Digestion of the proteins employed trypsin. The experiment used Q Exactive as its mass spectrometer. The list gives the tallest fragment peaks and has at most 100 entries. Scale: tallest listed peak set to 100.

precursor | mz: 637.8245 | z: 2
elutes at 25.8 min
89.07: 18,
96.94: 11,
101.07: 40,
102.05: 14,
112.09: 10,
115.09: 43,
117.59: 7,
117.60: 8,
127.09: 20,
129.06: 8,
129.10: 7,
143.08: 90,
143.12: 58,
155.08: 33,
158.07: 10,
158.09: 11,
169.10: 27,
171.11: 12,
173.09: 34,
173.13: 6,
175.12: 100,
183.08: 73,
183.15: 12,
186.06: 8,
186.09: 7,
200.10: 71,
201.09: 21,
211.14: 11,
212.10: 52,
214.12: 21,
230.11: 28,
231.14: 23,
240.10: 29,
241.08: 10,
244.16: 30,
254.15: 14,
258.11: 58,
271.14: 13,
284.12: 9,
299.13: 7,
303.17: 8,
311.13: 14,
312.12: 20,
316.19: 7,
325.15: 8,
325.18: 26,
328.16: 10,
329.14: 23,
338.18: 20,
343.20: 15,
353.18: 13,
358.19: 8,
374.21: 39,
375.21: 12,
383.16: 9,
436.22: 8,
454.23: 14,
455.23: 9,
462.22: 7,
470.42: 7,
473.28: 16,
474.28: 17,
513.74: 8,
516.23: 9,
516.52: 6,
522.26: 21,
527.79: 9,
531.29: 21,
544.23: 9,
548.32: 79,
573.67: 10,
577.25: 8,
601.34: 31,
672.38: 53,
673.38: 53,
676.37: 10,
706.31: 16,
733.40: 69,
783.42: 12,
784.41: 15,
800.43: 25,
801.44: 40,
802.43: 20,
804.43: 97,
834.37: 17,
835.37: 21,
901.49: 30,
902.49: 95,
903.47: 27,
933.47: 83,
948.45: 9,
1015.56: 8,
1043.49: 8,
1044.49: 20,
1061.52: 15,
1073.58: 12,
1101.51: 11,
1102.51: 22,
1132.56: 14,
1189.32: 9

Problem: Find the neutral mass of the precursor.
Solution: A neutral mass of 1273.634 Da follows from (m/z − 1.00728) × 2.

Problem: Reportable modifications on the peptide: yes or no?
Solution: No, none.

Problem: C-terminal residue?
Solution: Arginine (R).

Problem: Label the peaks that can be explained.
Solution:
ion	m/z
y1 +R	175.12
y2 +Y	338.18
y4 +PL	548.32
y5 +Q	676.37
y6 +G	733.40
y7 +A	804.43
y8 +E	933.47
y9 +Q	1061.52
y10 +A	1132.56
b2 +AA	143.08
b3 +A	214.12
y1-NH3	158.09
y4-NH3	531.29
y9-H2O++	522.26
b4-NH3	325.15
a2	115.09
internal AAQ	271.14
internal AQE-H2O	311.13
internal AQE	329.14
immonium Q	101.07
immonium E	102.05
immonium R-NH3	112.09

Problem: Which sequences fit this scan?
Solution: {"AAAQEAGQPLYR": 0.99}
Probable co-eluting peptide: EAGLTQAQVAQR (2+), giving b2 201.09, b3 258.11, y2 303.17, y3 374.21, y4 473.28, y5 601.34, y6 672.38, y7 800.43, y8 901.49